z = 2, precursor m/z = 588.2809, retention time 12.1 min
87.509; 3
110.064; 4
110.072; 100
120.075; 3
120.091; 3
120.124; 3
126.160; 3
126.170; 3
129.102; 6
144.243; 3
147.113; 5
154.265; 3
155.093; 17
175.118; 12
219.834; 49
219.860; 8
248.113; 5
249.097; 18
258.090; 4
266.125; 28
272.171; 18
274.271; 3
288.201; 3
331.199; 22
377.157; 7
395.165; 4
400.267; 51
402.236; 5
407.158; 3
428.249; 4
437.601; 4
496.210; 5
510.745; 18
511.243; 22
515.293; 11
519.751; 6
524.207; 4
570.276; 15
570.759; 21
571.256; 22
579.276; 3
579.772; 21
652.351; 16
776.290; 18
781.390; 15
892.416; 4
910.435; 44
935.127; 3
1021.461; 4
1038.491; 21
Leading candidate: HQEEHDKPR 99%
Modified residues: none; Theoretical neutral mass: 1174.5479 Da; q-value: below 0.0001; Organism: Drosophila melanogaster; Precursor neutral mass: 1174.547 Da
Assigned peaks:
mz,ion
175.118,y1
272.171,y2
400.267,y3
515.293,y4
652.351,y5
781.390,y6
910.435,y7
1038.491,y8
519.751,y8²⁺
266.125,b2
395.165,b3
524.207,b4
776.290,b6
892.416,y7-H2O
1021.461,y8-NH3
510.745,y8-H2O²⁺
511.243,y8-NH3²⁺
248.113,b2-H2O
249.097,b2-NH3
377.157,b3-H2O
496.210,a4
579.276,parent-H2O²⁺
579.772,parent-NH3²⁺
110.072,imm(H)

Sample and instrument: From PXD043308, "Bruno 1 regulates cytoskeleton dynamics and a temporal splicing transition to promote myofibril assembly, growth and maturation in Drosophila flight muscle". Sample: Drosophila melanogaster. Sample conditions: material: flight muscle. The protein sample was treated with trypsin for digestion. Instrument and fragmentation method: Q Exactive HF, HCD.